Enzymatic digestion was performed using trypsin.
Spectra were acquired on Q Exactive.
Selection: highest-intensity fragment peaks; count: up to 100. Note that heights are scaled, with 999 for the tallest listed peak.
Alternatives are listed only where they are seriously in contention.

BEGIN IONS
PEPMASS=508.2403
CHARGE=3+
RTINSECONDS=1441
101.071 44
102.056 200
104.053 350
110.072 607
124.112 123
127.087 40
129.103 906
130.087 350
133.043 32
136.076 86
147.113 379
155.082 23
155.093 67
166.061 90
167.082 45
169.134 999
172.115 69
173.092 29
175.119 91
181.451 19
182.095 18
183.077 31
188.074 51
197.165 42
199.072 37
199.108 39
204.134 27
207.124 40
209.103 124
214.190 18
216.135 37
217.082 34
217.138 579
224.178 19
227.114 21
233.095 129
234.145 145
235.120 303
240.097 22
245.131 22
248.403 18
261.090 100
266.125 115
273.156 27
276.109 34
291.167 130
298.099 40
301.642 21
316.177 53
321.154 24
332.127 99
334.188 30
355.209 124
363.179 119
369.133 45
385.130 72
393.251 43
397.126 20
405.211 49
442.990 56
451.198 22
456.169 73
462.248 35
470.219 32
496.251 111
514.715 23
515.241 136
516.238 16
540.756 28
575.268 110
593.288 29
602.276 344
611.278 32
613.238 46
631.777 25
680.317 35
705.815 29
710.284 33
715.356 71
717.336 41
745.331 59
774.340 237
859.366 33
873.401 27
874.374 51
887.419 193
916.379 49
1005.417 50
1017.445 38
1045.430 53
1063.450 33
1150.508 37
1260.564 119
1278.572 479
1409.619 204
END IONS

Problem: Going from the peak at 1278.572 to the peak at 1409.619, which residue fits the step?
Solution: The difference is 131.047, which corresponds to methionine (M), residue mass 131.040.

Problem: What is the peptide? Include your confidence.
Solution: IMEAMREQENGSK
Posterior probability: 0.99

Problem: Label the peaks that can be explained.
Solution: imm Q = 101.071, imm E = 102.056, imm M = 104.053, y1-H2O = 129.103, y1-NH3 = 130.087, y1 = 147.113, y2-H2O = 216.135, a2 = 217.138, y2 = 234.145, b2 = 245.131, y3-H2O = 273.156, y3 = 291.167, int MEA = 332.127, y4 = 405.211, y5-H2O = 516.238, y10^2 = 575.268, y7-NH3 = 774.340, y11-H2O = 1260.564, y11 = 1278.572, y12 = 1409.619

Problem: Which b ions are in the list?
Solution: b2.